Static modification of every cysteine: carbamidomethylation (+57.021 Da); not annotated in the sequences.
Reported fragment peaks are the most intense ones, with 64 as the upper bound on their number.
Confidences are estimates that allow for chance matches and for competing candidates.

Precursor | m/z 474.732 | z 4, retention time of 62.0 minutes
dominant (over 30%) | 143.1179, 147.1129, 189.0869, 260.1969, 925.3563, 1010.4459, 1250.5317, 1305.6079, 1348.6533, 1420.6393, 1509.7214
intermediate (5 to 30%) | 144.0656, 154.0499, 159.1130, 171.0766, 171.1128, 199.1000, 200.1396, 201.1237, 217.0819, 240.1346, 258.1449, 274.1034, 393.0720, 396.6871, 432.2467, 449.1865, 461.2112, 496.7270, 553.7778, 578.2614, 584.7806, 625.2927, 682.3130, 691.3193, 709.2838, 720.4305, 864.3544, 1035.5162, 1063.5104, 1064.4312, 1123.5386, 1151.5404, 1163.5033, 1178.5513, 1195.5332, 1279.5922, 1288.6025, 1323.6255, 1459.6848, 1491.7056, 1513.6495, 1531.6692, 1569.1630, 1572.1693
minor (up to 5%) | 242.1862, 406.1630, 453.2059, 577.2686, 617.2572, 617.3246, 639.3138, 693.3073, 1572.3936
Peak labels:
- y1+ +K, 147.1129
- y2+ +I, 260.1969
- y4+ +GD, 432.2467
- y6+ +AN, 617.3246
- y12+, 1323.6255
- y14+ +SV, 1509.7214
- b2+ +SE, 217.0819
- b3+ +G, 274.1034
- b9+, 925.3563
- b12+ +ILQ, 1279.5922
- y2-H2O+, 242.1862
- y12-H2O+, 1305.6079
- y14-H2O+, 1491.7056
- a2+, 189.0869
- internal-GLS-H2O, 240.1346
- internal-GLS, 258.1449
Peptide call: SEGLSVAENILQANGDIK with a calcium ion in place of two protons (+37.947 Da); the site is not settled
Conf.: high, 90%
Alternatives: none in contention

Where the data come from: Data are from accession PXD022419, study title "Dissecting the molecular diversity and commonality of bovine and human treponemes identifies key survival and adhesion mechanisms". Sample conditions: organism: Treponema phagedenis; material: cell pellet. Digestion of the proteins employed trypsin. Instrument for these spectra: Q Exactive.